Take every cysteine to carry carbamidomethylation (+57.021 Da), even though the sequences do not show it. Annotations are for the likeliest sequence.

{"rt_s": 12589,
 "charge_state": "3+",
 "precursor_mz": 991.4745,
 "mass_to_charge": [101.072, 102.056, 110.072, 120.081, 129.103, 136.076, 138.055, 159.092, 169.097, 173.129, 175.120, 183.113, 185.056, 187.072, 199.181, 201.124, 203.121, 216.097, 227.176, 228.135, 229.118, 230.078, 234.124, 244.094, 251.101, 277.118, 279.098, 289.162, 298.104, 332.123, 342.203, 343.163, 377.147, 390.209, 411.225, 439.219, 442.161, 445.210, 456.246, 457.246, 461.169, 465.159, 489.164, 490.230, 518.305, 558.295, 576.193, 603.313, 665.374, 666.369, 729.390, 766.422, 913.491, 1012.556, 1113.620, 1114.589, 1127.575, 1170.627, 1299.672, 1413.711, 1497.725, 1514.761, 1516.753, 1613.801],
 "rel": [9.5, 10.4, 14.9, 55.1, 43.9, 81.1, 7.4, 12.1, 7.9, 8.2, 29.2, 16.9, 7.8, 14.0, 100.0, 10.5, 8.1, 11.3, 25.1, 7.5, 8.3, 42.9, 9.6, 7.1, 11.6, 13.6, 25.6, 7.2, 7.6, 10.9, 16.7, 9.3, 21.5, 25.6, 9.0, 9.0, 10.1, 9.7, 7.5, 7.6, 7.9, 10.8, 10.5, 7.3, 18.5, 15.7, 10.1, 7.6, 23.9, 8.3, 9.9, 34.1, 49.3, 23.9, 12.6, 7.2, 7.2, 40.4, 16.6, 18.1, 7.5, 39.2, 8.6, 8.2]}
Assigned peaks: {"102.056": "immonium E", "120.081": "immonium F", "136.076": "immonium Y", "173.129": "int VT-28", "175.120": "y1", "183.113": "int VT-18", "187.072": "int EG", "199.181": "a2", "201.124": "int VT", "216.097": "int TN", "227.176": "b2", "229.118": "int ID", "230.078": "int DN", "244.094": "int NE", "251.101": "int YD-28", "277.118": "int FE", "279.098": "int YD", "289.162": "y2", "342.203": "b3", "343.163": "int IDN", "377.147": "int DNF", "390.209": "y3", "439.219": "b4-17", "442.161": "int YDY", "456.246": "b4", "457.246": "y7^2", "465.159": "int GEYD", "490.230": "int IDNF", "518.305": "y4", "603.313": "b5", "665.374": "y5", "766.422": "y6", "913.491": "y7", "1012.556": "y8", "1170.627": "y10", "1299.672": "y11", "1413.711": "y12", "1497.725": "y13-17", "1514.761": "y13"}
Assignment: LIDNFEGEYDYVTNEGTVFTFKTNR
Confidence: 99%
Theoretical neutral mass: 2971.3876 Da; Mass error: +4.7 ppm; Intensity explained: 76%; Cleavages seen: 16 of 24; Observed mass: 2971.402 Da; Residues the ladder does not order: E6-V12, G16-T17

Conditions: The sample under study is from Homo sapiens. Sample conditions: material: peripheral blood mononuclear cells; treatment: inflammatory stimulation; extract: cytoplasmic protein fraction; method: Q Exactive, shotgun LC-MS/MS. Digestion protease: trypsin. These are HCD spectra.